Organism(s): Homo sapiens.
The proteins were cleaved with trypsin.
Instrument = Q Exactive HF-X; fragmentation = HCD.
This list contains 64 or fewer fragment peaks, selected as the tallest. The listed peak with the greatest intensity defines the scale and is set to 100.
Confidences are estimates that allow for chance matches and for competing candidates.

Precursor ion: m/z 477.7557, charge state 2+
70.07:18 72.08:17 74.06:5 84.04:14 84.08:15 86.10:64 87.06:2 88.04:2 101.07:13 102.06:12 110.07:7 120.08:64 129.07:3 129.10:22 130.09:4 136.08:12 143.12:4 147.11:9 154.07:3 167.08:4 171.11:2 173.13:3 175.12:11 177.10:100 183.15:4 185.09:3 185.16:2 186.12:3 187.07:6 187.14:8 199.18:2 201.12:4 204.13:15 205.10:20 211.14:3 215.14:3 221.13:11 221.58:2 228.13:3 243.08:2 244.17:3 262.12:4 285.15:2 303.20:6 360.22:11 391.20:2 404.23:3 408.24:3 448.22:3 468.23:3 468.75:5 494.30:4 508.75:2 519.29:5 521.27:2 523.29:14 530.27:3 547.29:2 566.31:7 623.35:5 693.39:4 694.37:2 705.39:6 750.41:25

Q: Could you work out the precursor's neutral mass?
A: First m/z − 1.00728, then × 2: 953.497 Da.

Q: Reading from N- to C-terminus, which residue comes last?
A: K (lysine).

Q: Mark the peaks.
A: Imm-V at 72.08 | Imm-K-NH3 at 84.08 | Imm-L/I at 86.10 | Imm-F at 120.08 | y1-H2O at 129.10 | y1-NH3 at 130.09 | Imm-Y at 136.08 | internal GI-CO at 143.12 | y1 at 147.11 | internal GI at 171.11 | a2 at 177.10 | y2-H2O at 186.12 | y2 at 204.13 | b2 at 205.10 | internal GGI at 228.13 | b3 at 262.12 | y3 at 303.20 | y4 at 360.22 | internal GGIY at 391.20 | prec-H2O(2+) at 468.75 | y5 at 523.29 | y7 at 693.39 | y8 at 750.41

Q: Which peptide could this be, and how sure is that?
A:
  GFGGIYGVGK, 99%